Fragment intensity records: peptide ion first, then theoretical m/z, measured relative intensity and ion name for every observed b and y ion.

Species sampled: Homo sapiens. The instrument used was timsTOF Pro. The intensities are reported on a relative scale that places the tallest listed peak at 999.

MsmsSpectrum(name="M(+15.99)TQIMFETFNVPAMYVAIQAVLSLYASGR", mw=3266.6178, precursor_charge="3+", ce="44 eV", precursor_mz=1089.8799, moz=[319.172, 377.149, 483.274, 490.233, 553.273, 621.273, 753.389, 866.473, 897.384, 955.514, 965.541, 998.432, 1145.501], y=[699, 250, 559, 889, 719, 999, 569, 200, 629, 589, 849, 989, 779], ann=["y3", "b3", "y9++", "b4", "y5", "b5", "y7", "y8", "b7", "y18++", "y9", "b8", "b9"])

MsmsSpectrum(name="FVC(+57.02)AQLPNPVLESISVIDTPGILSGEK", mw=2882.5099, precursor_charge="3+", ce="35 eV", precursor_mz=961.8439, moz=[606.270, 719.354, 800.451, 901.499, 1016.526, 1126.571, 1129.610, 1228.678], y=[416, 208, 999, 716, 283, 75, 300, 92], ann=["b5", "b6", "y8", "y9", "y10", "b10", "y11", "y12"])

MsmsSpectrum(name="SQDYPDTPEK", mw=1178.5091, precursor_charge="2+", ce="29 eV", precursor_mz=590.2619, moz=[216.098, 331.125, 494.188, 591.241, 849.399, 904.368, 964.426], y=[999, 883, 830, 758, 660, 526, 919], ann=["b2", "b3", "b4", "b5", "y7", "b8", "y8"])

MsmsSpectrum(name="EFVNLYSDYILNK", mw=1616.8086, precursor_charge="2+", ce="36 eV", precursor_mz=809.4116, moz=[261.156, 277.118, 374.240, 487.324, 490.230, 603.314, 765.414, 766.377, 852.446, 1015.509, 1128.594, 1131.499, 1242.636, 1244.583, 1341.705], y=[824, 748, 999, 432, 754, 298, 310, 263, 444, 362, 350, 310, 193, 625, 421], ann=["y2", "b2", "y3", "y4", "b4", "b5", "y6", "b6", "y7", "y8", "y9", "b9", "y10", "b10", "y11"])

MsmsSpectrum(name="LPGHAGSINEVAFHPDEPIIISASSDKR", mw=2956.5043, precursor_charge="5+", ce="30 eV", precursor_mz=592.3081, moz=[303.214, 375.691, 418.241, 432.233, 505.273, 533.283, 592.305, 593.843, 620.315, 663.342, 750.374, 832.934, 847.442, 863.458, 886.424, 934.950, 941.987, 976.485, 976.542, 991.492, 1146.590, 1186.679], y=[494, 48, 946, 526, 282, 484, 500, 999, 425, 345, 850, 484, 324, 622, 351, 112, 659, 446, 287, 420, 197, 175], ann=["y2", "y7++", "y3", "y8++", "y4", "b6", "y5", "y11++", "b7", "y6", "y7", "y15++", "b9", "y8", "b17++", "b18++", "y17++", "b10", "y9", "b19++", "b12", "y11"])

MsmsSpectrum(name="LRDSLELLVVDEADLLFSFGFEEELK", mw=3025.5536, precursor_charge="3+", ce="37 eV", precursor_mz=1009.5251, moz=[472.251, 518.282, 569.845, 647.325, 714.378, 784.912, 794.393, 822.911, 827.462, 841.454, 851.415, 897.996, 971.530, 998.483, 1085.515, 1232.583, 1321.678], y=[264, 373, 999, 672, 522, 689, 264, 488, 517, 281, 649, 562, 448, 712, 379, 287, 356], ann=["b4", "y4", "b10++", "y5", "b6", "b14++", "y6", "y14++", "b7", "b15++", "y7", "b16++", "b17++", "y8", "y9", "y10", "y23++"])

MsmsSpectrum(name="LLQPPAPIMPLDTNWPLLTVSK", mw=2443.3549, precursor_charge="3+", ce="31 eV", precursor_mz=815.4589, moz=[227.175, 355.234, 379.245, 434.261, 547.345, 579.830, 620.377, 660.429, 717.429, 742.411, 757.482, 807.932, 830.513, 913.000, 943.561, 948.519, 961.554, 997.045, 1045.571, 1057.604, 1158.652, 1273.679, 1286.718, 1386.763], y=[646, 999, 743, 781, 436, 804, 736, 526, 789, 661, 466, 766, 774, 909, 579, 255, 556, 308, 736, 481, 654, 661, 83, 879], ann=["b2", "b3", "y7++", "y4", "y5", "y10++", "b6", "y6", "b7", "y13++", "y7", "y14++", "b8", "y16++", "y8", "y17++", "b9", "y18++", "y19++", "y9", "y10", "y11", "b12", "y12"])

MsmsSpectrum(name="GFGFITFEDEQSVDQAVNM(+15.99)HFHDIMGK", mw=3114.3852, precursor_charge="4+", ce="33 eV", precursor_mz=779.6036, moz=[262.119, 282.147, 409.187, 522.271, 623.279, 623.319, 672.813, 708.332, 770.387, 772.361, 829.874, 879.409, 899.430, 922.925, 1051.475, 1108.989, 1131.507, 1173.510, 1245.550, 1271.558], y=[772, 512, 293, 406, 384, 307, 509, 227, 234, 754, 999, 424, 326, 179, 230, 223, 446, 285, 99, 271], ann=["b3", "y5++", "b4", "b5", "y10++", "b6", "y11++", "y12++", "b7", "y13++", "y14++", "y15++", "b8", "y16++", "y18++", "y19++", "y9", "y20++", "y10", "b11"])

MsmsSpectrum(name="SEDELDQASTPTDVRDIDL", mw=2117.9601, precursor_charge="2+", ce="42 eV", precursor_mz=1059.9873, moz=[475.240, 574.235, 888.358, 975.390, 1043.537, 1076.438, 1144.584], y=[999, 795, 393, 456, 291, 692, 315], ann=["y4", "b5", "b8", "b9", "y9", "b10", "y10"])

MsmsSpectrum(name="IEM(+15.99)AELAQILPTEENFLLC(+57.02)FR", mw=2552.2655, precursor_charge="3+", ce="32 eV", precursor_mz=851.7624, moz=[461.206, 482.218, 590.249, 595.302, 664.819, 703.333, 708.386, 713.345, 769.887, 774.370, 855.455, 890.459, 902.429, 925.977, 969.497, 1015.513, 1098.540, 1128.597, 1156.077, 1227.583, 1328.630, 1425.683], y=[366, 866, 573, 400, 313, 393, 340, 999, 340, 873, 326, 526, 593, 660, 440, 573, 433, 340, 473, 240, 127, 147], ann=["b4", "y3", "b5", "y4", "y10++", "b6", "y5", "y11++", "y12++", "b7", "y6", "y14++", "b8", "y15++", "y7", "b9", "y8", "b10", "y19++", "y9", "y10", "y11"])

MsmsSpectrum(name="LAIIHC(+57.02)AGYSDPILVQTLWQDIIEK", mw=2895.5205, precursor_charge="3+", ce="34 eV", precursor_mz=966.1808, moz=[389.239, 502.324, 522.790, 573.314, 601.287, 617.350, 637.343, 649.814, 686.877, 706.356, 743.419, 745.409, 762.898, 812.432, 836.445, 848.488, 876.461, 926.985, 931.488, 983.527, 999.508, 1044.572, 1145.620, 1201.567, 1254.651, 1273.679, 1298.620, 1372.747, 1411.704], y=[999, 563, 739, 575, 569, 575, 478, 418, 539, 484, 672, 436, 642, 509, 581, 472, 406, 466, 672, 769, 502, 841, 533, 527, 164, 363, 520, 351, 333], ann=["y3", "y4", "y8++", "y9++", "b11++", "y5", "y10++", "b12++", "y11++", "b13++", "y12++", "y6", "b14++", "b15++", "b8", "y14++", "b16++", "b17++", "y7", "b18++", "b9", "y8", "y9", "b11", "b22++", "y10", "b12", "y11", "b13"])

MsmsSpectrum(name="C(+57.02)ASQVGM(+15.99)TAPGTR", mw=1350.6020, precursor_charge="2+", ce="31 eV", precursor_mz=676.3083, moz=[319.107, 430.241, 447.166, 501.278, 546.234, 602.326, 603.255, 749.361, 750.291, 806.383, 851.339, 905.451, 922.376, 1033.510, 1120.542, 1191.579], y=[635, 943, 808, 339, 999, 413, 579, 376, 542, 876, 376, 345, 345, 432, 327, 253], ann=["b3", "y4", "b4", "y5", "b5", "y6", "b6", "y7", "b7", "y8", "b8", "y9", "b9", "y10", "y11", "y12"])